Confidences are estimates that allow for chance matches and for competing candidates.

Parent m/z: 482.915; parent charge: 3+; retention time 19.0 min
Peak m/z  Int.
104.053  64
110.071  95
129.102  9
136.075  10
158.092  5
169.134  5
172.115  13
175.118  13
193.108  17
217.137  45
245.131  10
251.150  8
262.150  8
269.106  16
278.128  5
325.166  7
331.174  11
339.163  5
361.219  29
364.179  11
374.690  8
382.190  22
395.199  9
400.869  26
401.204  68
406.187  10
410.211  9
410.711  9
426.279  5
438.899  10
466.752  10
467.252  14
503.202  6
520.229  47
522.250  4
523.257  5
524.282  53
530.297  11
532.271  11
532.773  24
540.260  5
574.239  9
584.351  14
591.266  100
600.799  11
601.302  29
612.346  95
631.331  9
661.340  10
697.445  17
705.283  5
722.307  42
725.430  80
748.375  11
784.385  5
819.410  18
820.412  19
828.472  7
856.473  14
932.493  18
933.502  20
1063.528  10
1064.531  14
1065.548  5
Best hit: VRAVGELMANQCR 99%
PTMs: none; Molecular formula: C58H103N21O18S2; Theoretical neutral mass: 1445.7231 Da; Intensity explained: 40%; Protein: DNA-directed RNA polymerase subunit beta (rpoB, B2UQY2); Species: Akkermansia muciniphila; Measured neutral mass: 1445.723 Da; Order not shown by the fragments: V1-V4, G5-E6
Annotated peaks: 175.12 [y1 +R] | 278.13 [y2 +C] | 406.19 [y3 +Q] | 520.23 [y4 +N] | 591.27 [y5 +A] | 722.31 [y6 +M] | 426.28 [b4] | 612.35 [b6 +GE] | 725.43 [b7 +L] | 856.47 [b8 +M] | 158.09 [y1-NH3] | 503.20 [y4-NH3] | 574.24 [y5-NH3] | 705.28 [y6-NH3] | 584.35 [a6] | 828.47 [a8] | 104.05 [Imm-M]
Another precursor seems to contribute: MLHMLASHYVSR (3+, m/z 482.24): 245.13 [b2] | 262.15 [y2] | 361.22 [y3] | 382.19 [b3] | 524.28 [y4] | 661.34 [y5] | 748.38 [y6] | 784.39 [b7] | 819.41 [y7] | 932.49 [y8] | 1063.53 [y9]

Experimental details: The sample material stems from Akkermansia muciniphila ATCC BAA-835. Proteolysis: trypsin. Peptides were fragmented with HCD and the spectra were recorded on Orbitrap Exploris 480.